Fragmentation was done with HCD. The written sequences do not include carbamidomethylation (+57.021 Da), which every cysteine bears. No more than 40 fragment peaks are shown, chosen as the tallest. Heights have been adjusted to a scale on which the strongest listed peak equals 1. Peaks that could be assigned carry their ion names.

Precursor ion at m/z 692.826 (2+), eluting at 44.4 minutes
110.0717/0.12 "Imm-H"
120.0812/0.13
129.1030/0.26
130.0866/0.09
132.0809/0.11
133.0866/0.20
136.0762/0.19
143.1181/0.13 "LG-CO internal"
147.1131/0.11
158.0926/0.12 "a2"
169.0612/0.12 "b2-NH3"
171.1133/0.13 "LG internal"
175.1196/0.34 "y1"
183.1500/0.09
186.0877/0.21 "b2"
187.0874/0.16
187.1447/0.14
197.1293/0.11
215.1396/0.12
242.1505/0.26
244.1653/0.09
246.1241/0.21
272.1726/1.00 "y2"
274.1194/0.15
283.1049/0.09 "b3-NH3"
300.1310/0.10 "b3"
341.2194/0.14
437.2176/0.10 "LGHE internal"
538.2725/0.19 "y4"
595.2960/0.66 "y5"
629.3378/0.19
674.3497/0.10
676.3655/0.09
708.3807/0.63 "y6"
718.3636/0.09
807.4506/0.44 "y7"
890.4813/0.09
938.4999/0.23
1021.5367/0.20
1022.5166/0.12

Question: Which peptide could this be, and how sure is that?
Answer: NANM(+15.99)MVLGHEPR
Reliability: 95%
Not ruled out: NANMM(+15.99)VLGHEPR, 5%

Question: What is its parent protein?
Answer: 26S proteasome non-ATPase regulatory subunit 14 (PSMD14, O00487), residues 164 to 175.